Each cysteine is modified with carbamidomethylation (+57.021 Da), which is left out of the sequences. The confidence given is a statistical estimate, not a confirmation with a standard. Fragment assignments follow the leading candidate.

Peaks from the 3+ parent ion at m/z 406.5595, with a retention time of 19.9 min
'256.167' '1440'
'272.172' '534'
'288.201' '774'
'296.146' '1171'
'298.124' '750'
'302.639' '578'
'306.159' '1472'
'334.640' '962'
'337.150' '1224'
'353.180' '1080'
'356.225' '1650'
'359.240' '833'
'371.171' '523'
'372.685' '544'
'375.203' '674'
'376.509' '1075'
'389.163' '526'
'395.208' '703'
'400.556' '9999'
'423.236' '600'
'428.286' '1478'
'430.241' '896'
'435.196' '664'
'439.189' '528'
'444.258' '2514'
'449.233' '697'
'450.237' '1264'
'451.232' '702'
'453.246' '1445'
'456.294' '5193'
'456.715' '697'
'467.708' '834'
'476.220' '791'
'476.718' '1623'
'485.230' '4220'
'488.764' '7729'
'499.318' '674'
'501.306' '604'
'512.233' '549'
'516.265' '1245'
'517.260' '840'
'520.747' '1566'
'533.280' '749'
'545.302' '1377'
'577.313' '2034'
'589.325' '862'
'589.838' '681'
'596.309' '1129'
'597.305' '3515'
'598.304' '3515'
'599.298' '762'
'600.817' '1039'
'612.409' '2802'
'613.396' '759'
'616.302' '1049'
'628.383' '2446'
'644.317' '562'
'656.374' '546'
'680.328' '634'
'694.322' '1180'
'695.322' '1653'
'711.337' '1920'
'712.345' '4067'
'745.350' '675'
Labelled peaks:
- y2 +LR, 288.20
- y3 +A, 359.24
- y4 +P, 456.29
- y9(2+), 453.25
- y10(2+) +A, 488.76
- y11(2+) +I, 545.30
- b4-17, 353.18
- b5-18, 423.24
- b8-17, 745.35
- precursor-18(3+), 400.56
Candidate: QIAGAVAEPALR with a sodium ion in place of a proton (+21.982 Da); the site is not settled
Confidence: fairly high, 90%
Other contenders: -
Source protein: exoribonuclease II (MXAN_0024, Q1DGB6); Protein positions: 442-453; Species: Myxococcus xanthus

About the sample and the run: Sample species: Myxococcus xanthus DK 1622. Recorded for this sample: strain: DK1622 background; material: cells. Protease: trypsin. The fragmentation method was HCD, and the measurements were made on Orbitrap Exploris 480.